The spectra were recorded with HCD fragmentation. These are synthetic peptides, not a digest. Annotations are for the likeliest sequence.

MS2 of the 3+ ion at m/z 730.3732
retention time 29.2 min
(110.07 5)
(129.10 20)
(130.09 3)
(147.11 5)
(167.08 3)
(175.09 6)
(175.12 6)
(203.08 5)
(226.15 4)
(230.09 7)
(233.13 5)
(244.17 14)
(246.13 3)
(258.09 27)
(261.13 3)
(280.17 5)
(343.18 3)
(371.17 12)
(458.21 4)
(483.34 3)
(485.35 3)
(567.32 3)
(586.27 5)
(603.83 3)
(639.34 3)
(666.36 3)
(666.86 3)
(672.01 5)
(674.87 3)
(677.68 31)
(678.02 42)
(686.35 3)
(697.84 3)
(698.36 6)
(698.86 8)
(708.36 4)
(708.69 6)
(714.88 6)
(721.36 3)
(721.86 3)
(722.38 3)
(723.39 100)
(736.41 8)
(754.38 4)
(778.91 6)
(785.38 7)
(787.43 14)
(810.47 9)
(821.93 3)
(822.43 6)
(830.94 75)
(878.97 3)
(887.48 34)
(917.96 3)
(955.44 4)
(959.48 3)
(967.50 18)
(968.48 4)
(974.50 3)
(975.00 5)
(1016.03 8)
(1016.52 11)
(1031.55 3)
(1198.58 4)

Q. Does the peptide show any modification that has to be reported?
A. Yes, list carbamidomethylation on C4.

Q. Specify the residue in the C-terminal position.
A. Arginine (R)

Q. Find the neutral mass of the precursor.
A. (m/z − 1.00728) × 3 = 2188.098 Da.

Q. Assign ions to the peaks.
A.
y1 175.12
y10++ 603.83
y11++ 639.34
y12++ 674.87
y13++ 723.39
y14++ 787.43
y15++ 830.94
y16++ 887.48
y17++ 967.50
y18+++ 677.68
y12-NH3++ 666.36
y13-NH3++ 714.88
y14-NH3++ 778.91
y15-H2O++ 821.93
y15-NH3++ 822.43
y16-NH3++ 878.97
int(PC[Carbamidomethyl]-CO) 230.09
int(PC[Carbamidomethyl]) 258.09
int(PC[Carbamidomethyl]I) 371.17
int(SPC[Carbamidomethyl]I) 458.21
int(PC[Carbamidomethyl]ISQ) 586.27
immonium H 110.07
y12-NH3++ isotope 666.86
y18+++ isotope 678.02

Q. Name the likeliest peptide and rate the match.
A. ASPC[Carbamidomethyl]ISQPAASWHPRPSALR 99%